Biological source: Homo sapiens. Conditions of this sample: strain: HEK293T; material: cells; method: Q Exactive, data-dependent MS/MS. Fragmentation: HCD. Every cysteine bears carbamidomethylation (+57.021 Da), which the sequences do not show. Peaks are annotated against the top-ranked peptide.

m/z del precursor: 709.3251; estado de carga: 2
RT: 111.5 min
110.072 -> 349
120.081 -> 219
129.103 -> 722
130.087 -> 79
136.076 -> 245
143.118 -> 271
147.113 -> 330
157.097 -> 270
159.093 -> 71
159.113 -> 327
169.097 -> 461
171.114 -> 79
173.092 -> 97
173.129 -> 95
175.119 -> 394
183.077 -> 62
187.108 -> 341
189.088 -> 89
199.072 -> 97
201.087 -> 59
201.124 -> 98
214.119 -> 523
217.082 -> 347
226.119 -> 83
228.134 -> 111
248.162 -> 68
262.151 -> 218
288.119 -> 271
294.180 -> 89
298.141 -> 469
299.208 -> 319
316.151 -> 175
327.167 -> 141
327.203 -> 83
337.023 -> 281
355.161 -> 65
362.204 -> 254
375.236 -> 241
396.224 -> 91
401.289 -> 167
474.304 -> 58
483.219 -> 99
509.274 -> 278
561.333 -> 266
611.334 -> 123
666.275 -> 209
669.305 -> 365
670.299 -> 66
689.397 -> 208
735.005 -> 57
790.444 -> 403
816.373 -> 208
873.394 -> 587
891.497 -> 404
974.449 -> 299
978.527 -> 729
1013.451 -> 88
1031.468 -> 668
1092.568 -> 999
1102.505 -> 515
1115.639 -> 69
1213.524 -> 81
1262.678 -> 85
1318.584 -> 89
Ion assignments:
- y1 +K, 147.113
- y2 +T, 248.162
- y3 +N, 362.204
- y4 +F, 509.274
- y5 +C, 669.305
- y6 +F, 816.373
- y7 +G, 873.394
- y8 +T, 974.449
- y9 +G, 1031.468
- y10 +A, 1102.505
- y12 +SE, 1318.584
- b2 +VS, 187.108
- b3 +E, 316.151
- y1-H2O, 129.103
- y1-NH3, 130.087
- y9-H2O, 1013.451
- y11-H2O, 1213.524
- b2-H2O, 169.097
- b3-H2O, 298.141
- a2, 159.113
- int SEA, 288.119
- imm(F), 120.081
Best match: VSEAGTGFCFNTK
Match confidence: 99%
Precursor error: +0.9 ppm
Intensity explained: 44%
From protein: Large ribosomal subunit protein bL33m (MRPL33, O75394)
Taxon: Homo sapiens